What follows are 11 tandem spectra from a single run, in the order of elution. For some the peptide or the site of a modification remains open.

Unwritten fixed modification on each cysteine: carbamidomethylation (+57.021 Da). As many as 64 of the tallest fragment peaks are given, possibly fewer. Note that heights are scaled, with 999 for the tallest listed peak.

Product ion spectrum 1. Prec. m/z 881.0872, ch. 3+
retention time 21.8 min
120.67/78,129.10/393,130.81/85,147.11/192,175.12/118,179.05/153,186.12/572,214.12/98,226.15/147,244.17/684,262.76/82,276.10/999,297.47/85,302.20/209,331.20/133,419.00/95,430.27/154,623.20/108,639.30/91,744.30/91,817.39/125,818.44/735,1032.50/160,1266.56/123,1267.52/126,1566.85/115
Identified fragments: 147.11 is y1, 244.17 is y2, 331.20 is y3, 430.27 is y4, 214.12 is b2, 129.10 is y1-18, 226.15 is y2-18, 186.12 is a2
Leading candidate: NVDQQQHSTIDVDKEDAATDVSPK via the M+1 peak
Estimated probability: 90%
Modified residues: none; Bonds covered: 5 of 23

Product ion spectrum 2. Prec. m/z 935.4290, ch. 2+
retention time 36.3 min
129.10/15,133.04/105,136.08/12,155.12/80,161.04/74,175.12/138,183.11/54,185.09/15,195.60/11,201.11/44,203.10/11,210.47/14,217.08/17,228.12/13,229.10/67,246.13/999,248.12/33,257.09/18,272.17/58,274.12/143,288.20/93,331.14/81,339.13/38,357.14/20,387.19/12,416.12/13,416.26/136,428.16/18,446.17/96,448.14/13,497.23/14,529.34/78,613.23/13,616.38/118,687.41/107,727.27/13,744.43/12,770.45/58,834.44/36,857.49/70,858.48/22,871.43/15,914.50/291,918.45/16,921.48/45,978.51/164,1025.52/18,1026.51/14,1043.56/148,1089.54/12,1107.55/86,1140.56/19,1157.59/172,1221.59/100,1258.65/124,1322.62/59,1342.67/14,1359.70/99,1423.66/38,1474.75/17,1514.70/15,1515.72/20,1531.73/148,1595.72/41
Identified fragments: 175.12 is y1, 288.20 is y2, 416.26 is y3, 529.34 is y4, 616.38 is y5, 687.41 is y6, 834.44 is y7, 921.48 is y8, 978.51 is y9, 1107.55 is y10, 1221.59 is y11, 1322.62 is y12, 1423.66 is y13, 1595.72 is y15, 274.12 is b2, 331.14 is b3, 446.17 is b4, 770.45 is y7-64, 914.50 is y9-64, 1089.54 is y10-18, 1157.59 is y11-64, 1531.73 is y15-64, 428.16 is b4-18, 133.04 is a1, 246.13 is a2, 185.09 is int(TT-18), 203.10 is int(TT), 217.08 is int(DT), 387.19 is int(IGDT)
Leading candidate: CIGDTTNEGSM[Oxidation]ASLQIR via the M+1 peak
Estimated probability: 99%
Modified residues: oxidation on M11; Bonds covered: 15 of 16

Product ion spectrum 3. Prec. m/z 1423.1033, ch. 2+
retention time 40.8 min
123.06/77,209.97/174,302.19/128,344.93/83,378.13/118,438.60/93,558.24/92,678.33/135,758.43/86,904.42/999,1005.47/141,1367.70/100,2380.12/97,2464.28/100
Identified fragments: 678.33 is y6, 904.42 is y8, 1005.47 is y9, 378.13 is int(TM[Oxidation]E)
Leading candidate: TTSTM[Oxidation]EVEIEDEEEEATPETTEEAK via the M+1 peak
Estimated probability: 60%

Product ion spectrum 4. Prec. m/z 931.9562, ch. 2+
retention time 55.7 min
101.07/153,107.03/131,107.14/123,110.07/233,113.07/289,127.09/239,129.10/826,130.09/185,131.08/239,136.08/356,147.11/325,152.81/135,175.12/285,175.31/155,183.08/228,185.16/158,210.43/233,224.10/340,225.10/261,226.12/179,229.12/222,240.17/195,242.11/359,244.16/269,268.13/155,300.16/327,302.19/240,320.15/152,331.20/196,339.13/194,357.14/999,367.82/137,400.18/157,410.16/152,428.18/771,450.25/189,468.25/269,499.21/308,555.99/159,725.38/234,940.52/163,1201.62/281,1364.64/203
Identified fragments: 147.11 is y1, 244.16 is y2, 331.20 is y3, 468.25 is y4, 725.38 is y7, 1201.62 is y11, 242.11 is b2, 357.14 is b3, 428.18 is b4, 499.21 is b5, 129.10 is y1-18, 130.09 is y1-17, 450.25 is y4-18, 224.10 is b2-18, 339.13 is b3-18, 410.16 is b4-18, 400.18 is a4, 225.10 is int(HS), 101.07 is imm(Q), 110.07 is imm(H), 136.08 is imm(Y)
Leading candidate: [Acetyl]-AQDAAYFDTLGTVHSPK
Estimated probability: 85%
Modified residues: acetylation on the N-terminus; Bonds covered: 10 of 16

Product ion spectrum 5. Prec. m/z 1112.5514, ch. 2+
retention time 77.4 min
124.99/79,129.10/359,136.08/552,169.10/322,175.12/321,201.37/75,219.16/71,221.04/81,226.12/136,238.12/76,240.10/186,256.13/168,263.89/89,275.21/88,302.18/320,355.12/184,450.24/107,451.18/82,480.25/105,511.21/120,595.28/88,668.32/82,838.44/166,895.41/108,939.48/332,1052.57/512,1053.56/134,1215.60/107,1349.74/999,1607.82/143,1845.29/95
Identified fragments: 175.12 is y1, 450.24 is y4, 838.44 is y8, 939.48 is y9, 1052.57 is y10, 1349.74 is y13, 1607.82 is y16, 169.10 is int(PA), 238.12 is int(PAS-18), 256.13 is int(PAS)
Leading candidate: TEPASEGSNPSILTSTSLAGFR via the M+2 peak
Estimated probability: 90%
Modified residues: none; Bonds covered: 7 of 21

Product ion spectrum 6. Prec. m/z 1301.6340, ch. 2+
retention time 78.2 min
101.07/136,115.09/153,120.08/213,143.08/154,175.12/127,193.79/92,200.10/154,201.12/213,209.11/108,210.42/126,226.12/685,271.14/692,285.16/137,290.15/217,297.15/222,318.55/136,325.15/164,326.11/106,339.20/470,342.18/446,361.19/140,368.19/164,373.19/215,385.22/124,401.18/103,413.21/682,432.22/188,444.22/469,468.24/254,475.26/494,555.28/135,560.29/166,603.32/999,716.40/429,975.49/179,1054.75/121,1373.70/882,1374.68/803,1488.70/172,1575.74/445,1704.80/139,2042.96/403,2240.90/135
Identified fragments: 175.12 is y1, 475.26 is y5, 603.32 is y7, 716.40 is y8, 975.49 is y10, 1373.70 is y15, 1488.70 is y16, 1575.74 is y17, 1704.80 is y18, 2042.96 is y21, 143.08 is b2, 271.14 is b3, 342.18 is b4, 413.21 is b5, 560.29 is b6, 325.15 is b4-17, 115.09 is a2, 385.22 is a5, 200.10 is int(AQ), 226.12 is int(PQ), 290.15 is int(AAF), 339.20 is int(PQL), 373.19 is int(FPQ), 444.22 is int(AFPQ), 555.28 is int(PQLES), 101.07 is imm(Q), 120.08 is imm(F)
Leading candidate: AAQAAFPQLESN[Deamidated]GGGNLCVIGAGAATR
Estimated probability: 80%
Next best: AAQAAFPQLESNGGGN[Deamidated]LCVIGAGAATR, 10%
Positional isomers that this scan does not fully resolve.

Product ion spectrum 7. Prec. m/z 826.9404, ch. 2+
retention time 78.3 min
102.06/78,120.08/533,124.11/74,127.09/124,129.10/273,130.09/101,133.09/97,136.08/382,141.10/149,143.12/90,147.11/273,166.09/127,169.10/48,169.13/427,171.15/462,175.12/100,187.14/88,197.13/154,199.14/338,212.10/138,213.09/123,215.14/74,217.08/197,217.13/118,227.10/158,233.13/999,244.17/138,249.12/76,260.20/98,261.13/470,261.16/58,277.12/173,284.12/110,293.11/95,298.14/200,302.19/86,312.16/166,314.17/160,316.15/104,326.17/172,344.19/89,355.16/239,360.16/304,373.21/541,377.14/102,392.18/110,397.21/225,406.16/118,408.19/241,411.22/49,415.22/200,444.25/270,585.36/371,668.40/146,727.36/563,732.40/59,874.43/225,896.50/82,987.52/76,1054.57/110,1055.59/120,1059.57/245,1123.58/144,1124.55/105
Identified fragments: 147.11 is y1, 260.20 is y2, 585.36 is y5, 732.40 is y6, 1123.58 is y9, 199.14 is b2, 314.17 is b3, 415.22 is b4, 129.10 is y1-18, 130.09 is y1-17, 668.40 is y6-64, 1059.57 is y9-64, 397.21 is b4-18, 171.15 is a2, 326.17 is int(PDI), 392.18 is int(YEV), 102.06 is imm(E), 136.08 is imm(Y)
Leading candidate: VVDTIYEVM[Oxidation]PDILK via the M+2 peak
Estimated probability: 99%
Modified residues: oxidation on M9; Bonds covered: 8 of 13

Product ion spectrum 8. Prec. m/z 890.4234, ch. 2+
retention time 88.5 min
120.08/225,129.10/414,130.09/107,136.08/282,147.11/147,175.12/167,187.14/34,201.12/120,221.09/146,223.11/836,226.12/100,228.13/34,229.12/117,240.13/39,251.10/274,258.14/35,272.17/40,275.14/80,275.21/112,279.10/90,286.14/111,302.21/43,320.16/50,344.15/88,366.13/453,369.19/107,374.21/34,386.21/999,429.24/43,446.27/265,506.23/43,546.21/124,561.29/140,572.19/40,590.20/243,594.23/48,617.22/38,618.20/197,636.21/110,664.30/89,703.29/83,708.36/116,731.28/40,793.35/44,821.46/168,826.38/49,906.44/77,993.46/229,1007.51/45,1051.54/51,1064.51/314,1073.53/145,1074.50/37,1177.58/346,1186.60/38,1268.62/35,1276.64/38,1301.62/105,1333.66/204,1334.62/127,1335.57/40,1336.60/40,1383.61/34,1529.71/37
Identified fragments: 147.11 is y1, 275.21 is y2, 446.27 is y4, 561.29 is y5, 708.36 is y6, 821.46 is y7, 1073.53 is y9, 1186.60 is y10, 1301.62 is y11, 251.10 is b2, 366.13 is b3, 594.23 is b5, 129.10 is y1-18, 130.09 is y1-17, 429.24 is y4-17, 223.11 is a2, 344.15 is int(DLD), 120.08 is imm(F), 136.08 is imm(Y)
Leading candidate: SYDLDITEIFDGNKK and a sodium ion in place of a proton (+21.982 Da), position not fixed by the fragments
Estimated probability: 90%

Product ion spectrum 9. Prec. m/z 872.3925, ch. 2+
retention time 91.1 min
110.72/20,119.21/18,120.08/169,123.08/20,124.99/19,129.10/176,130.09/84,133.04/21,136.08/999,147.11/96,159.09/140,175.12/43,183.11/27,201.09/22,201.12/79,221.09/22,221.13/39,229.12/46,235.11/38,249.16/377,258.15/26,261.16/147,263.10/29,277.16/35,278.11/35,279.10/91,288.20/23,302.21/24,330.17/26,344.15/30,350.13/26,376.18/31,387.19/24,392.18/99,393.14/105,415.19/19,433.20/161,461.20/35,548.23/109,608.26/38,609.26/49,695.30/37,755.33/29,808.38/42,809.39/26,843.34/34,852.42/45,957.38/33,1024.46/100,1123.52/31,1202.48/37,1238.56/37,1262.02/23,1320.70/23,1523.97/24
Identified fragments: 147.11 is y1, 261.16 is y2, 376.18 is y3, 433.20 is y4, 548.23 is y5, 695.30 is y6, 808.38 is y7, 1024.46 is y9, 1123.52 is y10, 1238.56 is y11, 278.11 is b3, 393.14 is b4, 129.10 is y1-18, 130.09 is y1-17, 201.12 is int(DL-28), 221.09 is int(GY), 229.12 is int(DL), 235.11 is int(FD-28), 263.10 is int(FD), 279.10 is int(YD), 330.17 is int(SEL), 344.15 is int(DLD), 392.18 is int(YDL), 120.08 is imm(F), 136.08 is imm(Y)
Leading candidate: GGYDLDVSELFDGN[Deamidated]NK
Estimated probability: 95%
Modified residues: deamidation on N14; Bonds covered: 12 of 15

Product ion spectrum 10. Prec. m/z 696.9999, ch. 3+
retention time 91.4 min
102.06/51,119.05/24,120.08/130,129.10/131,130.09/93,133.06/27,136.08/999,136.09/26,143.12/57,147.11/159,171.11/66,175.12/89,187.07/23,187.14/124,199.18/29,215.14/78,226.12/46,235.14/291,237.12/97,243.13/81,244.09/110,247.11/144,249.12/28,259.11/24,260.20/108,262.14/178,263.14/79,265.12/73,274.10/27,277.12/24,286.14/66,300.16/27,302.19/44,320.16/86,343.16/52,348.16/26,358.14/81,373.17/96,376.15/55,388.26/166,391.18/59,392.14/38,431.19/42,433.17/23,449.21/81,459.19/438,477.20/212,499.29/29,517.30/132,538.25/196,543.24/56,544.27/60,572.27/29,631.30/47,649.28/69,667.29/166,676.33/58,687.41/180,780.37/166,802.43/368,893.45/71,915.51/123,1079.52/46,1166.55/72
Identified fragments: 147.11 is y1, 262.14 is y2, 391.18 is y3, 538.25 is y4, 667.29 is y5, 780.37 is y6, 893.45 is y7, 1079.52 is y9, 1166.55 is y10, 263.14 is b2, 320.16 is b3, 676.33 is b6, 129.10 is y1-18, 130.09 is y1-17, 373.17 is y3-18, 649.28 is y5-18, 235.14 is a2, 143.12 is int(GL-28), 171.11 is int(GL), 187.07 is int(GE), 215.14 is int(EL-28), 243.13 is int(EL), 244.09 is int(DQ), 249.12 is int(EF-28), 259.11 is int(EF-18), 274.10 is int(SGE), 277.12 is int(EF), 286.14 is int(GLD), 300.16 is int(GEL), 343.16 is int(DQV), 449.21 is int(YGLD), 102.06 is imm(E), 120.08 is imm(F), 136.08 is imm(Y)
Leading candidate: VYGLDQVM[Oxidation]SGELLEFEDK via the M+1 peak
Estimated probability: 99%
Modified residues: oxidation on M8; Bonds covered: 12 of 17

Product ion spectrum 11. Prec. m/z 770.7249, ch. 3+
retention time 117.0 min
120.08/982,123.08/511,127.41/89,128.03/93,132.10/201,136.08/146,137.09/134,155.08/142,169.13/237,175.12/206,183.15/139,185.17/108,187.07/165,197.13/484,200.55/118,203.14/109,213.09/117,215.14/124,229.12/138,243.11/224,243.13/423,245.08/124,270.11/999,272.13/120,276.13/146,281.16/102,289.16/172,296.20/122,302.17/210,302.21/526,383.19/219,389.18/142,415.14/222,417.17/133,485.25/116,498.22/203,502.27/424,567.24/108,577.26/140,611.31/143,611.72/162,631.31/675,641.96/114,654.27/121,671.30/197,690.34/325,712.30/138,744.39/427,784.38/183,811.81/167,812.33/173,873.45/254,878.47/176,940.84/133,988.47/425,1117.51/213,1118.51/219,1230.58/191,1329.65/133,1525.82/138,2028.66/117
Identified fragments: 175.12 is y1, 289.16 is y2, 502.27 is y4, 631.31 is y5, 744.39 is y6, 873.45 is y7, 988.47 is y8, 1117.51 is y9, 1230.58 is y10, 1329.65 is y11, 187.07 is b2, 671.30 is b6, 784.38 is b7, 272.13 is y2-17, 485.25 is y4-17, 654.27 is b6-17, 296.20 is int(PVV), 1118.51 is y9 iso1
Leading candidate: DALENQIPVVIEDEIENVNR via the M+1 peak
Estimated probability: 99%
Modified residues: none; Bonds covered: 13 of 19

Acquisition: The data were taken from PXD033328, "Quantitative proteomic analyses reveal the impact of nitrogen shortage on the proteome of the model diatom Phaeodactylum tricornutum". The sample analysed here came from Phaeodactylum tricornutum. Experimental condition: strain: Pt1 CCMP2561; material: cells; time: 7 days. Digestion enzyme: trypsin. Tandem mass spectra were obtained on Q Exactive HF by means of HCD fragmentation.